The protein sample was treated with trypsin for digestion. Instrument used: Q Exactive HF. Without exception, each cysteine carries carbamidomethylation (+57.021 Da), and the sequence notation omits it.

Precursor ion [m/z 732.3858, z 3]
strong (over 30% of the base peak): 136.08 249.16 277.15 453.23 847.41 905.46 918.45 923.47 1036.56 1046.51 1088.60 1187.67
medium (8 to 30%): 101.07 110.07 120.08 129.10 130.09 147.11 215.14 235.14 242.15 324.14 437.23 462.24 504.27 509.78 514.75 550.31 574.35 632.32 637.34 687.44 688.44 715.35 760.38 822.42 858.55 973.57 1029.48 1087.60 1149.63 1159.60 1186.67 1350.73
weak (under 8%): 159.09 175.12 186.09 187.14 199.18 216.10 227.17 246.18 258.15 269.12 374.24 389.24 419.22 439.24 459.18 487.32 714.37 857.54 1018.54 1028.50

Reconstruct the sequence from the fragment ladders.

The neutral mass of the precursor (m/z 732.3858, 3+) is 2194.136 Da.

y ladder (C-terminus first), start = water + proton (19.018):
y1 147.11: +128.09 = K
y3 389.24: +242.13 = a gap that fits E + L/I, or K + N (order open)
y4 504.27: +115.03 = D
y5 632.32: +128.05 = Q
y6 760.38: +128.06 = Q
y7 847.41: +87.03 = S
y8 918.45: +71.04 = A
y9 1046.51: +128.06 = Q
y10 1159.60: +113.09 = L/I
From the last y ion to the whole peptide (MH+): 1035.54 = residues not identified by this step

b ladder, starting at 1.007 for a proton, read from the N-terminus:
b2 324.14: +323.13 = a gap that fits H + W (order open)
b3 437.23: +113.09 = L/I
b4 550.31: +113.08 = L/I
b5 637.34: +87.03 = S
b7 822.42: +185.08 = a gap that fits A + N, or G + Q (order open)
b8 923.47: +101.05 = T
b9 1036.56: +113.09 = L/I
b10 1149.63: +113.07 = L/I

Reading, N- to C-terminus: <323.13>LLS<185.08>TLLQASQQD<242.13>K (unresolved stretches are given as masses). Mass does not tell L from I, so L stands for either.

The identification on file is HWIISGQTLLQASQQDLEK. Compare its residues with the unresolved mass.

Gap 323.13 -> HW (323.138)
Gap 185.08 -> GQ (185.080)
Gap 242.13 -> LE (242.127)
The whole peptide comes to 2194.138 Da, against 2194.136 measured.

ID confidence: 99%
Labelled peaks: Imm-Q (101.07), Imm-H (110.07), y1-H2O (129.10), y1-NH3 (130.09), y1 (147.11), Imm-W (159.09), internal GQ (186.09), internal TL-CO (187.14), internal II-CO (199.18), internal TL (215.14), internal SQ (216.10), internal II (227.17), internal LQ (242.15), y2-H2O (258.15), b2 (324.14), y3 (389.24), b3-H2O (419.22), b3 (437.23), b8-H2O++ (453.23), internal SQQD (459.18), b8++ (462.24), y4 (504.27), b9-H2O++ (509.78), y9-H2O++ (514.75), b4 (550.31), y5 (632.32), b5 (637.34), y6 (760.38), b7 (822.42), y7 (847.41), b8-H2O (905.46), y8 (918.45), b8 (923.47), b9-H2O (1018.54), y9-H2O (1028.50), y9-NH3 (1029.48), b9 (1036.56), y9 (1046.51), b10 (1149.63), y10 (1159.60)